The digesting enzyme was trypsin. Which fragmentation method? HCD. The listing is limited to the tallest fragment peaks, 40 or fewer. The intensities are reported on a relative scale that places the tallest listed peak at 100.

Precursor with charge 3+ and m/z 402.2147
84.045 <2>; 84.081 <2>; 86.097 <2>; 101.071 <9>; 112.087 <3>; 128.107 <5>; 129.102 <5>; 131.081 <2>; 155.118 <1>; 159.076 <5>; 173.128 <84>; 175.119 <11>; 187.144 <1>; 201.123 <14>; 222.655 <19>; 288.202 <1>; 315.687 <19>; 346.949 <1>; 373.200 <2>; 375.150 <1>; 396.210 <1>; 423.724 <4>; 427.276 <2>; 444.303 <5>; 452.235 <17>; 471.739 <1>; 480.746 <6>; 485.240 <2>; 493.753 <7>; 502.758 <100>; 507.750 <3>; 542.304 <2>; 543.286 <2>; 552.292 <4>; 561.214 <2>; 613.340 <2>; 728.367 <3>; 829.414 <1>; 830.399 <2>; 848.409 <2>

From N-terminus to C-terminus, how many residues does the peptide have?
Residue count: 11.

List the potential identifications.
TVTGTDADLRR - almost certain, 99%

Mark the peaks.
86.097 immonium L/I, 112.087 immonium R-NH3, 131.081 int TG-CO, 159.076 int TG, 173.128 a2+, 175.119 y1+, 201.123 b2+, 222.655 y3++, 315.687 y5++, 373.200 y6++, 375.150 int TGTD, 396.210 precursor-H2O+++, 423.724 y7++, 427.276 y3-NH3+, 444.303 y3+, 452.235 y8++, 493.753 y9-H2O++, 502.758 y9++, 542.304 y4-NH3+, 543.286 y10-H2O++, 552.292 y10++, 613.340 y5-NH3+, 728.367 y6-NH3+, 829.414 y7-NH3+